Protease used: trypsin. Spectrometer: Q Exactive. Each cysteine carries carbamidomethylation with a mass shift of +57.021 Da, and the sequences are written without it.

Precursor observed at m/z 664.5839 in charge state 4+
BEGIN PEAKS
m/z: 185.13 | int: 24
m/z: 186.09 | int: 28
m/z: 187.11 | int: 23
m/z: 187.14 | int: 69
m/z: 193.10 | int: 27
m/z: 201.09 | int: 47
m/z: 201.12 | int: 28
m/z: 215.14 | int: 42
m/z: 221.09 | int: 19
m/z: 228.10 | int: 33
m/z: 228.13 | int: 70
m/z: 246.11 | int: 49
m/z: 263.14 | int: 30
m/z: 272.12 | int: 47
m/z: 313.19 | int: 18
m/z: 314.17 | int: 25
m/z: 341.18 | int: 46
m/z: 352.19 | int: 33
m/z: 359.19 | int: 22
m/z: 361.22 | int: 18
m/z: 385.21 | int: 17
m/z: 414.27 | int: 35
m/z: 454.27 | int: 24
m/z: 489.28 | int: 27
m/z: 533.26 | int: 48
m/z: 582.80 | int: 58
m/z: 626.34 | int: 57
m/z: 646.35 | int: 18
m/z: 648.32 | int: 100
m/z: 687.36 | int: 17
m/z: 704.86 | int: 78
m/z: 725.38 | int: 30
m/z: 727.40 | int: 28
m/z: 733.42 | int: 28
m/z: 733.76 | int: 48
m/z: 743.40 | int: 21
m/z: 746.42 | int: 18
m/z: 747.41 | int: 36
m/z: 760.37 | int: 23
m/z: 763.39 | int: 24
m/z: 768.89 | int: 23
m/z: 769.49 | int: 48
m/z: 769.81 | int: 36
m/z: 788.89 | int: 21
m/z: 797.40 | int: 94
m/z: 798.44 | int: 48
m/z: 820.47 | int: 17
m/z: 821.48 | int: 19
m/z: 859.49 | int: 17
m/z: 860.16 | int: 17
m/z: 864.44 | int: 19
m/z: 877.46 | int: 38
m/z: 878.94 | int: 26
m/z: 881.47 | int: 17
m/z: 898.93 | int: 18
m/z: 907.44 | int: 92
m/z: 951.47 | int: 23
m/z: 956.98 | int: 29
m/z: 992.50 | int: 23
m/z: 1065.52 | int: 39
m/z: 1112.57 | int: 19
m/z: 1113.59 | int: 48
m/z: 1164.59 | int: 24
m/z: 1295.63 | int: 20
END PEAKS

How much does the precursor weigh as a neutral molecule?
2654.306 Da, i.e. (m/z − 1.00728) × 4.

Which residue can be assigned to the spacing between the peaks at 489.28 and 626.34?
A residue mass of 137.06, that of histidine (H), matches the observed gap of 137.06.

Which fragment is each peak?
361.22 = y3 +SVR, 489.28 = y4 +Q, 626.34 = y5 +H, 763.39 = y6 +H, 864.44 = y7 +T, 951.47 = y8 +S, 1065.52 = y9 +N, 533.26 = y9 2+, 1164.59 = y10 +V, 582.80 = y10 2+, 1295.63 = y11 +M, 648.32 = y11 2+, 704.86 = y12 2+ +L, 768.89 = y13 2+ +Q, 797.40 = y14 2+ +G, 878.94 = y15 2+ +Y, 907.44 = y16 2+ +G, 956.98 = y17 2+ +V, 992.50 = y18 2+ +A, 246.11 = b3 +SGT, 359.19 = b4 +L, 743.40 = b8, 760.37 = y13-NH3 2+, 788.89 = y14-NH3 2+, 898.93 = y16-NH3 2+, 228.10 = b3-H2O, 341.18 = b4-H2O, 454.27 = b5-H2O, 725.38 = b8-H2O, 881.47 = b10-H2O, 185.13 = int. LA, 186.09 = int. GQ, 187.11 = int. SV, 187.14 = int. TL-CO, 193.10 = int. GY-CO, 201.09 = int. AE, 215.14 = int. TL, 221.09 = int. GY, 228.13 = int. AVG, 272.12 = int. AEA, 314.17 = int. LAE, 385.21 = int. LAEA

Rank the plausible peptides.
SGTLLAEAVGYGQLMVNSTHHQSVR
P(correct): 90%